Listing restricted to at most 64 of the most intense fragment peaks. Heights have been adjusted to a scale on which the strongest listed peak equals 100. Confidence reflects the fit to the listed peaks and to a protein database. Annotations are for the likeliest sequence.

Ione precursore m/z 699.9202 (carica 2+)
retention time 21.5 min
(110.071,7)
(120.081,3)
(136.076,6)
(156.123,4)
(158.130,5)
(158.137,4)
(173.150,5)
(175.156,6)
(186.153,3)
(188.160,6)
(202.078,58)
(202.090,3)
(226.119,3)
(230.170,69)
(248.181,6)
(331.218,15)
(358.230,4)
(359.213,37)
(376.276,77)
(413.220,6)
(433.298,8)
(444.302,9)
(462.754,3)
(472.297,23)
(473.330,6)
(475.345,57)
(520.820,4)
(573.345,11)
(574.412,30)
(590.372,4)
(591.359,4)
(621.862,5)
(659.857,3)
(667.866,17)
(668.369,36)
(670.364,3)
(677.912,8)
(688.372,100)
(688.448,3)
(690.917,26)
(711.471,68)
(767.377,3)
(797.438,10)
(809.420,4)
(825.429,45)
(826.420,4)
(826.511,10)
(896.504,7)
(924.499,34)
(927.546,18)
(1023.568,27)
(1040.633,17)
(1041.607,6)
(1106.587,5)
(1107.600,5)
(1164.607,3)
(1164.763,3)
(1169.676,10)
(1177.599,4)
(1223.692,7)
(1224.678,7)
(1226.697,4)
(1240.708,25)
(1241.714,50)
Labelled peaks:
376.276  y1 +K(tmt)
475.345  y2 +V
574.412  y3 +V
711.471  y4 +H
927.546  y6 +TD
1040.633  y7 +L
520.820  y7++
359.213  b1 +(tmt)-E
472.297  b2 +L
573.345  b3 +T
688.372  b4 +D
825.429  b5 +H
413.220  b5++
924.499  b6 +V
462.754  b6++
1023.568  b7 +V
670.364  b4-H2O
331.218  a1
444.302  a2
797.438  a5
896.504  a6
690.917  prec-H2O++
110.071  imm(H)
230.170  tag ion
Candidates: {"(tmt)-ELTDHVVK(tmt)": "99%"}
Elemental formula: C57[13C]8H109N13[15N]2O18
Theoretical neutral mass: 1397.8284 Da
Mass error: -1.8 ppm
Bond coverage: 7 of 7
Observed mass: 1397.826 Da
Stretches of unproven order: none

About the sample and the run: Organism of origin: Chryseobacterium sp. P567. Experimental condition: strain: WX1; material: cells; time: 24 h; medium: doxycycline degradation medium. Proteins were subjected to digestion with trypsin. Spectra from Orbitrap Exploris 480, fragmentation method HCD.